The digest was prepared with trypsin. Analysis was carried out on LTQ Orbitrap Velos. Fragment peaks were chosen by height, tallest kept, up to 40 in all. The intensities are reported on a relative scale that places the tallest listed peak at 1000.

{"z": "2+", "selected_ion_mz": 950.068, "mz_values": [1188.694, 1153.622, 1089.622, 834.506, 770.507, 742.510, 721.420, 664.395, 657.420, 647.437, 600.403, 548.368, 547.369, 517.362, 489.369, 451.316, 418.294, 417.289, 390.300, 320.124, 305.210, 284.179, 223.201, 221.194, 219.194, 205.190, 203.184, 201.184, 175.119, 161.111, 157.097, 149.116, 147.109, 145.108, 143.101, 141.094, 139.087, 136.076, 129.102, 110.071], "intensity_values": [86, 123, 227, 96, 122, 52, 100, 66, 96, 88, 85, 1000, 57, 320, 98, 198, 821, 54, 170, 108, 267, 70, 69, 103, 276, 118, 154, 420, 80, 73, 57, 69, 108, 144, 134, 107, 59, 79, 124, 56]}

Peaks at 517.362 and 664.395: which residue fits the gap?
The two peaks differ by 147.033; this matches methionine (M) with oxidation, residue mass 147.035.

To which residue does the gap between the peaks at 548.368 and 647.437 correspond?
It works out to 99.069, which fits valine (V) (residue mass 99.068).

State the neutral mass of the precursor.
Taking the proton mass 1.00728 off the m/z and then multiplying by 2 gives 1898.121 Da.

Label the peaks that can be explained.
{"305.21": "intact tag", "320.12": "int. FGD", "390.30": "a1", "418.29": "b1", "451.32": "y1", "489.37": "a2", "517.36": "b2", "548.37": "y2", "600.40": "b3-CH4SO", "647.44": "y3", "657.42": "b4-CH4SO", "664.40": "b3", "721.42": "b4", "770.51": "b5-CH4SO", "834.51": "b5", "1089.62": "b8-CH4SO", "1153.62": "b8", "1188.69": "b9-CH4SO"}

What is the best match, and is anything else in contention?
1. [iTRAQ8plex]-IVM[Oxidation]GLFGDVVPK[iTRAQ8plex] [99%]

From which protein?
Peptidyl-prolyl cis-trans isomerase (PHATR_18458, B5Y4H4), residues 43 to 54.

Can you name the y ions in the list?
y1, y2 and y3.

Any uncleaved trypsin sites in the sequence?
Count: 0.